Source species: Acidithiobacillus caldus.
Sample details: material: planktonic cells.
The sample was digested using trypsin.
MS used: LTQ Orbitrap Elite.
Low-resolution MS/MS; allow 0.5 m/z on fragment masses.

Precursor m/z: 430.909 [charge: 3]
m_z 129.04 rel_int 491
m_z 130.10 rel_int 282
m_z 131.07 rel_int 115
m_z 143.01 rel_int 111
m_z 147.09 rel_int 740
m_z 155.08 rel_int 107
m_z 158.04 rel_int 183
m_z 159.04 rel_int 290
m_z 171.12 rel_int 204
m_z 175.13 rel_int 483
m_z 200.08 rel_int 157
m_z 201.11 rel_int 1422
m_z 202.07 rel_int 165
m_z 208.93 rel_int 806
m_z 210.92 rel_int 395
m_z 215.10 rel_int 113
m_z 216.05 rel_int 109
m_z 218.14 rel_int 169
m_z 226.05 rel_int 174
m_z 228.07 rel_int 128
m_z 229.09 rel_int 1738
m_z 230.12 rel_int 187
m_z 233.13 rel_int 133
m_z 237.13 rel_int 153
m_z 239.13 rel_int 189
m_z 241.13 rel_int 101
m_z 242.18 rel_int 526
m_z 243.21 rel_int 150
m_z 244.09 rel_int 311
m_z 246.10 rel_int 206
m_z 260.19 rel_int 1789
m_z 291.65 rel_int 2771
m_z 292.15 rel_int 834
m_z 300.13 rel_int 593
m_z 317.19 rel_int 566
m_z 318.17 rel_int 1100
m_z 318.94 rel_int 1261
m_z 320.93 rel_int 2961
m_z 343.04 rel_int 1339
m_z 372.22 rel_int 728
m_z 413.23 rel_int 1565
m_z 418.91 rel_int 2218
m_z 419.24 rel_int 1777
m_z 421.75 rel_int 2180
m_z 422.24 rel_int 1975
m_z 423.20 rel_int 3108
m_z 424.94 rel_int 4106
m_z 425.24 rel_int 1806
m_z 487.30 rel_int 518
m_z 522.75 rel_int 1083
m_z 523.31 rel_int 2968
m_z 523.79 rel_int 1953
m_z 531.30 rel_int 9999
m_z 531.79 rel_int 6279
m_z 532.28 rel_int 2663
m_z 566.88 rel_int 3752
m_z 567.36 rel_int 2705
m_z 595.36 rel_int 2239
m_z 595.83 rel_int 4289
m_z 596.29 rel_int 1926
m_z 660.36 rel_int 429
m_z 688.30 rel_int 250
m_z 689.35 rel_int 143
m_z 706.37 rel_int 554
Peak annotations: 129.04 (y1-H2O), 147.09 (y1), 159.04 (b2), 201.11 (y2-NH3), 246.10 (b3), 300.13 (y3-NH3), 317.19 (y3), 423.20 (y7^2), 424.94 (parent-H2O^3), 523.31 (y9^2), 566.88 (y10^2), 595.83 (y11^2)
Putative peptide: TGSLSRTDRVAK - 99%
Chemical formula: C52H95N19O19 | Monoisotopic mass: 1289.7052 Da | Cleavages seen: 6 of 11 | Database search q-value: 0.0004 | Source protein: Enolase (eno, A0A1E7YMS9) | Organism: Acidithiobacillus caldus | Observed mass: 1289.705 Da